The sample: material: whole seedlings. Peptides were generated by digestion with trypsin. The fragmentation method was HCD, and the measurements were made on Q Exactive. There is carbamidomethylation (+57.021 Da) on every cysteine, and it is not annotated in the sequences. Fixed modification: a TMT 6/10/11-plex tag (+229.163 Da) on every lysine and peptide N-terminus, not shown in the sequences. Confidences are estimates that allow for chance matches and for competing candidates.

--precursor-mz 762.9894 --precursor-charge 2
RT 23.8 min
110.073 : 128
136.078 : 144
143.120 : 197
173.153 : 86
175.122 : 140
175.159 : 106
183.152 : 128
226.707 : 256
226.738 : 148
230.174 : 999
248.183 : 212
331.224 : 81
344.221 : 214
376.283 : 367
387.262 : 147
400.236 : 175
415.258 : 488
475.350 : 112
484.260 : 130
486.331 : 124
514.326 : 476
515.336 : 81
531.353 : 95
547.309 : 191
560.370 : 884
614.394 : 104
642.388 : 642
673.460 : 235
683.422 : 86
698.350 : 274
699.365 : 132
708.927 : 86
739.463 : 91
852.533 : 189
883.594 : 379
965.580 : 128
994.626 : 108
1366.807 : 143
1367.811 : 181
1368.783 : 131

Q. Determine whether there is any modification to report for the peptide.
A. Negative.

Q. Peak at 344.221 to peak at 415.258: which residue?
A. Gap of 71.037 observed, consistent with residue mass 71.037 for alanine (A).

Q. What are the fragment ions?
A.
* 376.283 = y1 +K
* 560.370 = y3 +PS
* 673.460 = y4 +L
* 883.594 = y6 +PI
* 344.221 = b1 +N
* 415.258 = b2 +A
* 514.326 = b3 +V
* 642.388 = b4 +Q
* 852.533 = b6 +PI
* 994.626 = y7-NH3
* 387.262 = a2
* 486.331 = a3
* 614.394 = a4
* 230.174 = whole tag
* 515.336 = b3 iso1

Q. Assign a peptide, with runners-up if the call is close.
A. {"NAVQPILPSK": 0.99}